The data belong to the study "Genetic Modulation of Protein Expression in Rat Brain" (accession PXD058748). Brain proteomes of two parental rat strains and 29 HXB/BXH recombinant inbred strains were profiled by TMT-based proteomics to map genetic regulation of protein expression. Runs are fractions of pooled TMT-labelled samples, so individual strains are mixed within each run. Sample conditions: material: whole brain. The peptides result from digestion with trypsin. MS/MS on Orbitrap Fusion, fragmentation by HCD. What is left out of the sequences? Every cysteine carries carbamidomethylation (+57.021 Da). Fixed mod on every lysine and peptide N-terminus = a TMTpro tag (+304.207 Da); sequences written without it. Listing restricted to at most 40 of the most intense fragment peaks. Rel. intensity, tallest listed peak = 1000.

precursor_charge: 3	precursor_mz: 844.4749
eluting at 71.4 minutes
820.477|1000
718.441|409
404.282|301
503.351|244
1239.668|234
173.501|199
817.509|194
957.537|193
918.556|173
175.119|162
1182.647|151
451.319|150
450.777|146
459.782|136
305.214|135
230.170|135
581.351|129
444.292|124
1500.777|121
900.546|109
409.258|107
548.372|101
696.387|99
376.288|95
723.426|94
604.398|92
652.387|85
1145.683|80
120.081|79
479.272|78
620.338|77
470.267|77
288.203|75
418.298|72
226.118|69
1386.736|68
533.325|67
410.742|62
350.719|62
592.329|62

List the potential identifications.
VVTNVTLNFGPQHPAAHGVLR (0.99)

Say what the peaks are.
immonium F 120.081 | y(1) 175.119 | int(PQ) 226.118 | y(2) 288.203 | cleaved tag 305.214 | a(1) 376.288 | b(1) 404.282 | y(8)(2+) 410.742 | y(4) 444.292 | y(9)(2+) 479.272 | b(2) 503.351 | y(5) 581.351 | b(3) 604.398 | y(12)(2+) 620.338 | y(6) 652.387 | b(4) 718.441 | y(7) 723.426 | b(5) 817.509 | y(8) 820.477 | b(6)-18 900.546 | b(6) 918.556 | y(9) 957.537 | b(8) 1145.683 | y(11) 1182.647 | y(12) 1239.668 | y(13) 1386.736 | y(14) 1500.777